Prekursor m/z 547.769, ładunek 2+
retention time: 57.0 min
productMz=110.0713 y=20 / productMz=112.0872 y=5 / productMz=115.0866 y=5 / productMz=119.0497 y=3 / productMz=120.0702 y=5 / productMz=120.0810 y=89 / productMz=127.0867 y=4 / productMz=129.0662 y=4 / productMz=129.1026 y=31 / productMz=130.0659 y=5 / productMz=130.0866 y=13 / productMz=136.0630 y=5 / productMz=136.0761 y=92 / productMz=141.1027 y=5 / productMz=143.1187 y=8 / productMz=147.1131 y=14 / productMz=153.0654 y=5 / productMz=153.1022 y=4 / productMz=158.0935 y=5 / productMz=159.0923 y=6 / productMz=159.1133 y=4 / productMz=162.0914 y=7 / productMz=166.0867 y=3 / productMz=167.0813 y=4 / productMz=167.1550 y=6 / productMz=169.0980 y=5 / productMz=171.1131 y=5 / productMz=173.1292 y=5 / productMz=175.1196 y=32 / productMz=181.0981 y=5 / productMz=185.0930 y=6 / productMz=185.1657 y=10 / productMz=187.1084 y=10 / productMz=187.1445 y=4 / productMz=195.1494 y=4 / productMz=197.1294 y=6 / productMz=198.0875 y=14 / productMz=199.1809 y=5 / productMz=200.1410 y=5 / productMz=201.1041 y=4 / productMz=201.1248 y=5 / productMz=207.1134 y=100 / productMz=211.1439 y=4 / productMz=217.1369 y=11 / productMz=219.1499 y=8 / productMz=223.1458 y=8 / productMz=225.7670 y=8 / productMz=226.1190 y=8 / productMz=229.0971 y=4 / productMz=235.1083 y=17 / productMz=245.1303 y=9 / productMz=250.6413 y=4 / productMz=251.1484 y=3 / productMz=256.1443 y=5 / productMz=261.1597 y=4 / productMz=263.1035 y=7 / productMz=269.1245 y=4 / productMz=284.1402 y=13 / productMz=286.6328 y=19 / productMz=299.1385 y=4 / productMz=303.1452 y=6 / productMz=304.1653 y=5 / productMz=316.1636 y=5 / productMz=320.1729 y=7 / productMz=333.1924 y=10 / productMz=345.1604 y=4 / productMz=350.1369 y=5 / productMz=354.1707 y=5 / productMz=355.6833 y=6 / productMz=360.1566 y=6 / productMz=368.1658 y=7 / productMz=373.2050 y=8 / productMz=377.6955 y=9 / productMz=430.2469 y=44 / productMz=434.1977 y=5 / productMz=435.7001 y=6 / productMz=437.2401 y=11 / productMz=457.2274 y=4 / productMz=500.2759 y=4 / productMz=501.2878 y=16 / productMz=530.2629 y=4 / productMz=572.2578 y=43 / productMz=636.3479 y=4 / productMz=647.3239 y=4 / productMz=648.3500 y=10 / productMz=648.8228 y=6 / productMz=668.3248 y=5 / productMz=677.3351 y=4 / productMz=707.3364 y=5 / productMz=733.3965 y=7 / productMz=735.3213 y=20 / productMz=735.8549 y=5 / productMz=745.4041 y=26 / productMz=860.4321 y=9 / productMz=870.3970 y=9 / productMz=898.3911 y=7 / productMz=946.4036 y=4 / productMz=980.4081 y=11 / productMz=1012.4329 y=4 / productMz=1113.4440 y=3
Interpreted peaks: 147.11 y1, 333.19 y2, 430.25 y3, 501.29 y4, 251.15 y4²⁺, 648.35 y5, 745.40 y6, 373.21 y6²⁺, 860.43 y7, 235.11 b2, 350.14 b3, 129.10 y1-H2O, 130.09 y1-NH3, 316.16 y2-NH3, 207.11 a2, 360.16 internal FDP, 120.08 Imm-F, 159.09 Imm-W
Interpretation: SFDPFAPWK (99%)
Mods: none | Matched intensity: 38% | Bond coverage: 7 of 8 | Measured neutral mass: 1093.523 Da | Stretches of unproven order: S1-F2

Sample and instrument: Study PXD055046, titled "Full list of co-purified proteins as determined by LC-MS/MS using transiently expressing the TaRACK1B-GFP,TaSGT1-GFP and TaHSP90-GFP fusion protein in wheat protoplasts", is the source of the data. The sample material stems from Triticum aestivum. Sample conditions: material: protoplasts; genotype: transient expression of TaSGT1-GFP; treatment: bait TaSGT1-GFP; time: 16 h after transfection; extract: immunoprecipitation eluate. The protease here was trypsin. The data were collected using HCD fragmentation.